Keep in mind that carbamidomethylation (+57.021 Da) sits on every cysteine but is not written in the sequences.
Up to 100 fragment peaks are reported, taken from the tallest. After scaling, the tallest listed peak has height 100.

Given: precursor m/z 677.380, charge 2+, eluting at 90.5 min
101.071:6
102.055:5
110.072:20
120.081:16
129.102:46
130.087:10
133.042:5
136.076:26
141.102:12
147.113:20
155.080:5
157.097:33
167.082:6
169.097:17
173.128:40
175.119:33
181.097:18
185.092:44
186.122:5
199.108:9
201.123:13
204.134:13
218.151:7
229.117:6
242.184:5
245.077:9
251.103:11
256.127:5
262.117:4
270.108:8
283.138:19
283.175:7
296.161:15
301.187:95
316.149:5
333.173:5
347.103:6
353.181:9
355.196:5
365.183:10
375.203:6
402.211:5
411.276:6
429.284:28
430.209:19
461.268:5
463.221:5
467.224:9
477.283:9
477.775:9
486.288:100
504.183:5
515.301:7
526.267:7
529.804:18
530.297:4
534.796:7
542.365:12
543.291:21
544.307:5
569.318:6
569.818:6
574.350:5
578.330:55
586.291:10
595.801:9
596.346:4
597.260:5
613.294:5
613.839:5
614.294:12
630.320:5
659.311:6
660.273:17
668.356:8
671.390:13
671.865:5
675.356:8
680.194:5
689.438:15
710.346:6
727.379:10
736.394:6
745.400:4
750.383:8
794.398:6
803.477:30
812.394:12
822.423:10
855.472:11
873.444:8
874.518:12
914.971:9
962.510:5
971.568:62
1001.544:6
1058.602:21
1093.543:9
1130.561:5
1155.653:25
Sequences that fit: {"[+27.9949]-VAPSPANFIKPGK": "90%"}
Molecular formula: C63H100N16O17; Matched intensity: 65%; Protein: Glutathione hydrolase 1 proenzyme (Ggt1, Q60928); Neutral mass: 1352.745 Da; Stretches of unproven order: V1-A2
Fragment annotation:
486.288,y9++
301.187,y3
971.568,y9
578.330,y11++
129.102,y1-H2O
185.092,int PS
157.097,int PS-CO
803.477,y7
429.284,y4
1155.653,y11
1058.602,y10
543.291,int PANFI
147.113,y1
283.138,int PAN
430.209,int PANF
529.804,y10++
181.097,b2-H2O
169.097,int AP
120.081,imm(F)
689.438,y6
296.161,b3
671.390,int PANFIK
204.134,y2
812.394,b8
614.294,int PSPANF
874.518,y8
141.102,int AP-CO
542.365,y5
365.183,b4-H2O
130.087,y1-NH3
467.224,int PSPAN
199.108,b2
477.775,y9-NH3++
353.181,int APSP
283.175,y3-H2O
167.082,int PS-H2O
375.203,int NFI
569.818,y11-NH3++
155.080,int PG
242.184,int IK
256.127,int APS
186.122,y2-H2O
262.117,int NF

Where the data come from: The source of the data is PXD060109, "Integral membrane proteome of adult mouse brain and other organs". Sample source (organism): Mus musculus. Experimental condition: genotype: wild type; material: kidney; extract: integral membrane fraction (carbonate-extracted); time: adult. Proteolysis: trypsin.